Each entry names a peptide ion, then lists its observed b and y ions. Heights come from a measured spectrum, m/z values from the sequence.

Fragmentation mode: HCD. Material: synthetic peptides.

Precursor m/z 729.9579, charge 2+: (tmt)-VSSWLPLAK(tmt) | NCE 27
329.2386 3401 b1
376.2757 2000 y1
416.2707 1300 b2
447.3128 1200 y2
503.3027 1400 b3
560.3969 300 y3
657.4497 10000 y4
689.3820 2500 b4
770.5338 2100 y5
802.4661 7002 b5
956.6130 600 y6
1012.6029 400 b7
1043.6451 400 y7
1083.6400 800 b8
1130.6771 1500 y8

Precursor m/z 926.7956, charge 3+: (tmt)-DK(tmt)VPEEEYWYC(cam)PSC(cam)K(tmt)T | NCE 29
345.1971 800 b1
351.7312 300 b2++
401.2654 1400 b3++
411.2231 1801 y5++
449.7917 200 b4++
477.3234 800 y2
491.2384 1700 y6++
514.3130 1300 b5++
572.7701 100 y7++
578.8344 1801 b6++
637.3541 800 y3
643.3557 6699 b7++
665.8097 100 y8++
702.4550 400 b2
724.3861 2100 y4
724.8873 10000 b8++
801.5234 1400 b3
817.9269 5000 b9++
821.4388 7998 y5
899.4586 2600 b10++
979.4739 1300 b11++
981.4695 3401 y6
1027.6188 200 b5
1144.5328 2100 y7
1156.6614 200 b6
1217.5948 100 y15++
1285.7040 600 b7
1330.6122 600 y8
1448.7673 700 b8
1493.6754 200 y9
1622.7180 100 y10
1634.8467 300 b9
1797.9100 100 b10

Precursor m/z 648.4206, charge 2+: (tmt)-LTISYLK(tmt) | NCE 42
343.2543 9102 b1
376.2757 9502 y1
444.3019 10000 b2
489.3598 4900 y2
557.3860 3799 b3
644.4180 6099 b4
652.4232 3201 y3
739.4551 6001 y4
807.4814 2300 b5
852.5392 1600 y5
920.5654 1400 b6
953.5869 2600 y6

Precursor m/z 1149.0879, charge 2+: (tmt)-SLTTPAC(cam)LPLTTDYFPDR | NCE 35
175.1190 4399 y1
290.1459 100 y2
317.2022 4399 b1
387.1987 1700 y3
430.2863 4199 b2
531.3340 6699 b3
534.2671 1200 y4
632.3817 6602 b4
697.3304 10000 y5
729.4344 200 b5
800.4716 1300 b6
812.3574 600 y6
913.4050 600 y7
960.5022 3101 b7
1014.4527 1000 y8
1073.5863 4099 b8
1224.5895 6899 y10
1283.7230 500 b10
1337.6736 1100 y11
1384.7708 300 b11
1497.7042 1000 y12
1568.7413 600 y13
1600.8453 1500 b13
1665.7941 7100 y14
1763.9087 200 b14
1766.8418 1400 y15
1867.8895 1600 y16
1910.9772 300 b15
1980.9735 500 y17

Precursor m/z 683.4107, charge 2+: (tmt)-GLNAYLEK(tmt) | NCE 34
287.1917 5098 b1
376.2757 10000 y1
400.2757 5098 b2
505.3183 4900 y2
514.3187 5801 b3
585.3558 5498 b4
618.4024 4600 y3
748.4191 4700 b5
781.4657 3401 y4
852.5028 1801 y5
861.5032 2500 b6
966.5458 2100 y6
990.5458 2300 b7
1079.6299 600 y7

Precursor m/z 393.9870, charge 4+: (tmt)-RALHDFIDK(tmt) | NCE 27
236.4886 100 b4+++
246.1550 100 y2++
274.8310 1400 b5+++
323.8538 300 b6+++
354.2293 700 b4++
376.2757 2300 y1
399.8908 200 b8+++
411.7428 10000 b5++
485.2770 5601 b6++
491.3027 5200 y2
541.8190 200 b7++
604.3867 500 y3

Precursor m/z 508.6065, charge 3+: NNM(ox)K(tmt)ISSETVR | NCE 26
175.1190 800 y1
229.0931 1200 b2
274.1874 100 y2
296.1585 100 y5++
367.1968 4900 b4++
375.2350 400 y3
376.1285 600 b3
423.7389 2400 b5++
467.2549 800 b6++
504.2776 600 y4
574.8455 3101 y8++
591.3097 3201 y5
648.3632 3301 y9++
678.3417 10000 y6
705.3846 300 y10++
791.4258 2400 y7

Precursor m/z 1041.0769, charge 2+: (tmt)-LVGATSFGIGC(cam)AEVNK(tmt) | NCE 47
343.2543 10000 b1
376.2757 2200 y1
442.3227 3401 b2
490.3187 1500 y2
499.3441 3501 b3
570.3813 2000 b4
589.3871 600 y3
671.4290 1000 b5
718.4297 200 y4
758.4610 700 b6
789.4668 200 y5
905.5294 200 b7
962.5508 600 b8
1006.5189 100 y7

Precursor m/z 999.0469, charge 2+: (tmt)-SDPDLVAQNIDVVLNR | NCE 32
175.1190 784 y1
289.1619 196 y2
317.2022 784 b1
402.2459 392 y3
432.2292 10000 b2
501.3144 392 y4
600.3828 2744 y5
644.3089 2549 b4
715.4097 392 y6
757.3929 980 b5
828.4938 392 y7
856.4614 1177 b6
927.4985 588 b7
942.5367 392 y8
1055.5570 392 b8
1070.5953 196 y9
1141.6324 784 y10
1240.7008 392 y11
1353.7849 980 y12
1397.7109 588 b11
1565.8646 2157 y14

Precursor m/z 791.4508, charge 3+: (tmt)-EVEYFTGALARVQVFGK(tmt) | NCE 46
359.2128 10000 b1
376.2757 2400 y1
433.2972 3799 y2
458.2812 3101 b2
580.3656 4099 y3
587.3238 8501 b3
679.4340 2200 y4
733.8957 500 b11++
750.3871 5400 b4
807.4926 1100 y5
897.4556 1700 b5
906.5610 700 y6
998.5032 400 b6
1055.5247 1300 b7
1126.5618 1400 b8

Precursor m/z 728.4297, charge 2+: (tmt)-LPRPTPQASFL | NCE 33
132.1019 400 y1
279.1703 3301 y2
343.2543 7100 b1
366.2024 200 y3
397.7579 400 b5++
446.2843 300 b6++
510.3136 2500 b7++
545.8322 3201 b8++
589.3481 10000 b9++
596.4081 800 b3
662.3508 1500 y6
662.8824 8701 b10++
794.5086 700 b5
860.4512 300 y8
1019.6199 500 b7
1090.6571 700 b8
1113.6051 4199 y10
1177.6891 1000 b9
1324.7574 200 b10

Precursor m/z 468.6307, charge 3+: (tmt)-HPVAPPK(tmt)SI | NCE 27
232.6446 100 b2++
282.1788 1899 b3++
317.6974 3601 b4++
337.2259 400 y4++
366.2237 400 b5++
367.2291 2300 b1
385.7523 10000 y5++
421.2709 900 y6++
464.2819 100 b2
519.3315 200 y8++
563.3503 1300 b3
576.3918 300 y3
593.3790 100 b7++
634.3874 3401 b4
673.4446 2400 y4
770.4974 2000 y5
841.5345 500 y6

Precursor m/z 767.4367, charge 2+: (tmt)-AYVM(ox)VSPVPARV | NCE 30
274.1874 404 y2
301.2073 10000 b1
345.2245 303 y3
442.2773 5352 y4
464.2707 8384 b2
563.3391 7778 b3
638.3984 4949 y6
708.8972 4243 b11++
710.3745 3838 b4
725.4304 6465 y7
809.4429 2627 b5
824.4988 3132 y8
896.4749 2627 b6
971.5342 1919 y9
1070.6027 1919 y10
1092.5961 4243 b8
1233.6660 1718 y11